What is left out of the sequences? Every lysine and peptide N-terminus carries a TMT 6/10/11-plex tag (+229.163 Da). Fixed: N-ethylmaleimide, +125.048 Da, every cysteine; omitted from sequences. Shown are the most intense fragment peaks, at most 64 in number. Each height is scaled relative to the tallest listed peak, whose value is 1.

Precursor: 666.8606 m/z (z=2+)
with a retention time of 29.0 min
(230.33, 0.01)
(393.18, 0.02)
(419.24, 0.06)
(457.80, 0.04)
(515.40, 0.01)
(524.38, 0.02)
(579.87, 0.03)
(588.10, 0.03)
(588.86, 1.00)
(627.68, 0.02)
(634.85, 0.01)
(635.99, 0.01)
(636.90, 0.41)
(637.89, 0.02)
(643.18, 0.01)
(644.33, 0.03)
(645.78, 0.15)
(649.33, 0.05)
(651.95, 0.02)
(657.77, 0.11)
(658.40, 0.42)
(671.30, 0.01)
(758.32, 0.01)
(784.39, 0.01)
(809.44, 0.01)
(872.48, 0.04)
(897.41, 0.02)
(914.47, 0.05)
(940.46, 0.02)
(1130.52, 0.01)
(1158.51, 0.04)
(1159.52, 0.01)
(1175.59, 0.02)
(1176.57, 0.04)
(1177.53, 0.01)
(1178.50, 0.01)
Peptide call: YMFSRPFR 99%
Modifications: only the fixed ones
Calculated monoisotopic mass: 1331.7012 Da
Matched intensity: 16%
Protein match: Large ribosomal subunit protein eL21 (Rpl21, O09167)
Position in protein: 13-20
Precursor neutral mass: 1331.707 Da
Assigned peaks: b1 (393.18); y3 (419.24); b5²⁺ (457.80); b7²⁺ (579.87); y5-H2O (644.33); parent-H2O²⁺ (657.77); b3 (671.30); b4 (758.32); b5-NH3 (897.41); b5 (914.47); b7 (1158.51); b7 iso1 (1159.52)

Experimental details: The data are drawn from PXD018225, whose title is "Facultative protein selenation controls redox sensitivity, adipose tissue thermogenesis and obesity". The sample was sourced from Mus musculus. Digestion protease: trypsin. Spectra were acquired by CID fragmentation; the instrument was LTQ Orbitrap Velos. Low-resolution MS/MS; allow 0.5 m/z on fragment masses.